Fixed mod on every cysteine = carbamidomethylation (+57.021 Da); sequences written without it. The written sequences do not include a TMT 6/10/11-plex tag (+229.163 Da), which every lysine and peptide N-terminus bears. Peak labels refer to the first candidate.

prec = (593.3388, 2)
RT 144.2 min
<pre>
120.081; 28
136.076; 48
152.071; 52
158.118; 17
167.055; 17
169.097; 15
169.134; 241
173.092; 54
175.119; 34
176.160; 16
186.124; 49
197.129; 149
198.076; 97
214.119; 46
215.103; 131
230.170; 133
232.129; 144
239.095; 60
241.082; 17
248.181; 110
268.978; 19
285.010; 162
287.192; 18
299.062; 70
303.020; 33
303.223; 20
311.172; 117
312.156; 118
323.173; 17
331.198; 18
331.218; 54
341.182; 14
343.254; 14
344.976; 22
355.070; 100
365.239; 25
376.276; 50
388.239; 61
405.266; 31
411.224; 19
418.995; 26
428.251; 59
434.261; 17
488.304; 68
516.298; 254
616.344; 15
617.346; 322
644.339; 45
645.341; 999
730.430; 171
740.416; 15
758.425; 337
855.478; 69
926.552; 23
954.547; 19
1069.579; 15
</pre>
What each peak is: y_2 +NV = 232.129, y_3 +V = 331.198, y_4 +P = 428.251, b_1 +T = 331.218, b_2 +G = 388.239, b_3 +Q = 516.298, b_4 +E = 645.341, b_5 +I = 758.425, b_6 +P = 855.478, b_7 +V = 954.547, y_2-H2O = 214.119, y_2-NH3 = 215.103, y_4-NH3 = 411.224, b_5-H2O = 740.416, a_1 = 303.223, a_3 = 488.304, a_4 = 617.346, a_5 = 730.430, a_7 = 926.552, int PV-CO = 169.134, int PV = 197.129, int PVN = 311.172, intact tag = 230.170
Leading candidate: TGQEIPVNV (confidence 99%)
Molecular formula: C49[13C]4H89N12[15N]O17
Precursor mass error: +2.2 ppm
Share of listed intensity explained: 71%
Backbone bonds with an ion: 7 of 8
From protein: Cytosolic non-specific dipeptidase (CNDP2, Q96KP4)
Location: 150-158
Organism: Homo sapiens
Residues the ladder does not order: N8-V9

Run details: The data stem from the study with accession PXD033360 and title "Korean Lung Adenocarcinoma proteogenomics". The sample originates from Homo sapiens. Conditions of this sample: material: lung tissue; clinical group: never-smoker lung adenocarcinoma without EGFR or ALK alteration; extract: tryptic peptides, high-pH reversed-phase fraction, global proteome; fraction: 24. The protease here was trypsin. MS instrument: Q Exactive | fragmentation: HCD.